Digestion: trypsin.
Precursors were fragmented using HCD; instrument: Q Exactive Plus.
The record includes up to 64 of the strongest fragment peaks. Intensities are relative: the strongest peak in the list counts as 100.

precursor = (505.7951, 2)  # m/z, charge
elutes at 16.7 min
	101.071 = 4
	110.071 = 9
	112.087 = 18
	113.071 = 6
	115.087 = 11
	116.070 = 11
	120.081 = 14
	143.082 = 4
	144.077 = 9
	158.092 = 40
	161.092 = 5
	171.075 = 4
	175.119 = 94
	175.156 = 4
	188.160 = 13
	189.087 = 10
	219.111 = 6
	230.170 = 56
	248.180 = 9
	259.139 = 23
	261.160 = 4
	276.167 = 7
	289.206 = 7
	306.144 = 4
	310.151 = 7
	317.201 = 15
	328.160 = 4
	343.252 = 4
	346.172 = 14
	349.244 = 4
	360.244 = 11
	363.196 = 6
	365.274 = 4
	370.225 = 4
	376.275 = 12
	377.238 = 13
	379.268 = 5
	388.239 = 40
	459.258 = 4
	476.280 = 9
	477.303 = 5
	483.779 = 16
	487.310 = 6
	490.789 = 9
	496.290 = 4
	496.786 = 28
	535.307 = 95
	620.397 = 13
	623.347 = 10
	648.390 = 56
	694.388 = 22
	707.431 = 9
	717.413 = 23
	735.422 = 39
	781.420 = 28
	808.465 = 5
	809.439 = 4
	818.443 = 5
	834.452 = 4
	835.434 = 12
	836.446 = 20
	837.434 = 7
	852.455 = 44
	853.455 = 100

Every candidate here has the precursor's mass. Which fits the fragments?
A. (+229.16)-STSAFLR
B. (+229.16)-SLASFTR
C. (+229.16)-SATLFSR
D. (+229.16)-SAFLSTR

Answer: D

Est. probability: 99%
Peak annotations: immonium R-NH3 = 112.09, immonium F = 120.08, y(1)-NH3 = 158.09, ST-CO internal = 161.09, ST-H2O internal = 171.08, y(1) = 175.12, ST internal = 189.09, AF internal = 219.11, whole tag = 230.17, y(2)-NH3 = 259.14, FL internal = 261.16, y(2) = 276.17, a(1) = 289.21, b(1) = 317.20, y(3)-NH3 = 346.17, a(2) = 360.24, y(3) = 363.20, b(2)-H2O = 370.23, b(2) = 388.24, y(4)-NH3 = 459.26, y(4) = 476.28, prec-H2O^2 = 496.79, b(3) = 535.31, a(4) = 620.40, y(5) = 623.35, b(4) = 648.39, y(6) = 694.39, a(5) = 707.43, b(5)-H2O = 717.41, b(5) = 735.42